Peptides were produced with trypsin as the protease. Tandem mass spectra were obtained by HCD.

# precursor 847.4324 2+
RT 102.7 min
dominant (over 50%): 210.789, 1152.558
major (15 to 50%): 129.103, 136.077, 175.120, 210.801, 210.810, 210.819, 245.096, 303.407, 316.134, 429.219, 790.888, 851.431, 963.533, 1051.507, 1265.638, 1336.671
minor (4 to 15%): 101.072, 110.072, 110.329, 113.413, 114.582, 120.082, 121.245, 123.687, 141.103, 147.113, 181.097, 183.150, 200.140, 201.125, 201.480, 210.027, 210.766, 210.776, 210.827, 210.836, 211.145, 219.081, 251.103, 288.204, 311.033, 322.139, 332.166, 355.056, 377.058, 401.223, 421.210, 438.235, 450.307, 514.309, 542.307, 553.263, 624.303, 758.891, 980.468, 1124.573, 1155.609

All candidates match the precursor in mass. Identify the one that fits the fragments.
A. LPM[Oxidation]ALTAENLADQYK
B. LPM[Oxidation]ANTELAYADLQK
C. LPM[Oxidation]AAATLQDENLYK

Result: A, LPM[Oxidation]ALTAENLADQYK.

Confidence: confident, 99%
Peaks accounted for:
| m/z | ion |
|---|---|
| 1152.558 | y(10) |
| 429.219 | b(4) |
| 129.103 | y(1)-H2O |
| 316.134 | int(PM[Oxidation]A) |
| 1051.507 | y(9) |
| 1336.671 | y(12) |
| 1265.638 | y(11) |
| 136.077 | Y immonium |
| 851.431 | y(7) |
| 790.888 | y(14)++ |
| 758.891 | y(14)-CH4SO++ |
| 980.468 | y(8) |
| 147.113 | y(1) |
| 542.307 | b(5) |
| 211.145 | b(2) |
| 553.263 | y(4) |
| 421.210 | y(3)-NH3 |
| 101.072 | Q immonium |
| 401.223 | a(4) |
| 514.309 | a(5) |
| 624.303 | y(5) |
| 438.235 | y(3) |
| 332.166 | int(M[Oxidation]AL) |
| 1124.573 | b(11)-NH3 |
| 183.150 | a(2) |